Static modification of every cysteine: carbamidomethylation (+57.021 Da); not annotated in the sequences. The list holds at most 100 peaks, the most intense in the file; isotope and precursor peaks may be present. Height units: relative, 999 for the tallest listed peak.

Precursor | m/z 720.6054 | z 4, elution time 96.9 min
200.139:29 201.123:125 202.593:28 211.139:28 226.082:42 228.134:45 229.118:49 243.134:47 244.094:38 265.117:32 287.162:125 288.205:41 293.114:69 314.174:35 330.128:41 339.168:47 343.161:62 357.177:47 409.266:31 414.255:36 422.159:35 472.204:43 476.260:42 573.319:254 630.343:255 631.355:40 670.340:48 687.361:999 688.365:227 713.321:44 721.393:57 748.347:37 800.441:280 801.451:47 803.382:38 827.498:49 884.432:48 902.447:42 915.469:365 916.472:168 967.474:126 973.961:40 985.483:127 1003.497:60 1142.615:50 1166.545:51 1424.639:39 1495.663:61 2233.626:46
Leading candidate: ETISKEDVTYEEAIENIDIGGPGMLR, probability 99%
Modifications: none
Cleavages seen: 14 of 25
Protein: Bifunctional purine biosynthesis protein PurH (purH, P12048)
Location: 108-133
Organism: Bacillus subtilis
Precursor neutral mass: 2878.392 Da
Order taken from the database: E1-D7, I14-E15, N16-I17, G23-M24, L25-R26
Assigned peaks: 200.139 (NI-CO internal); 201.123 (IS internal); 226.082 (EN-H2O internal); 228.134 (NI internal); 229.118 (ID internal); 243.134 (IE internal); 244.094 (EN internal); 265.117 (TY internal); 287.162 (y5++); 288.205 (y2); 293.114 (YE internal); 314.174 (EAI internal); 330.128 (EEA internal); 339.168 (IEN-H2O internal); 343.161 (NID internal); 357.177 (IEN internal); 422.159 (YEE internal); 472.204 (ENID internal); 476.260 (y4); 573.319 (y5); 630.343 (y6); 670.340 (b6-H2O); 687.361 (y7); 688.365 (y7 isotope); 748.347 (b13++); 800.441 (y8); 801.451 (y8 isotope); 803.382 (b7); 884.432 (b8-H2O); 902.447 (b8); 915.469 (y9); 916.472 (y9 isotope); 973.961 (b17-H2O++); 985.483 (b9-H2O); 1003.497 (b9); 1142.615 (y11); 1166.545 (b10); 1424.639 (b12); 1495.663 (b13)

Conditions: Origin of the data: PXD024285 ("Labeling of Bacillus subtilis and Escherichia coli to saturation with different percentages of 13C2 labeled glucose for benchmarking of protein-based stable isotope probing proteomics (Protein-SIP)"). The study's record names Escherichia coli and Bacillus subtilis subsp. subtilis 6051-HGW. Conditions of this sample: strain: ATCC 6051; material: cells; medium: Bacillus minimal medium with glucose; treatment: glucose-2-13C labeling; dose: 0% 13C2 glucose (natural abundance). Proteolysis was carried out with trypsin. Data were collected with HCD fragmentation on Q Exactive Plus.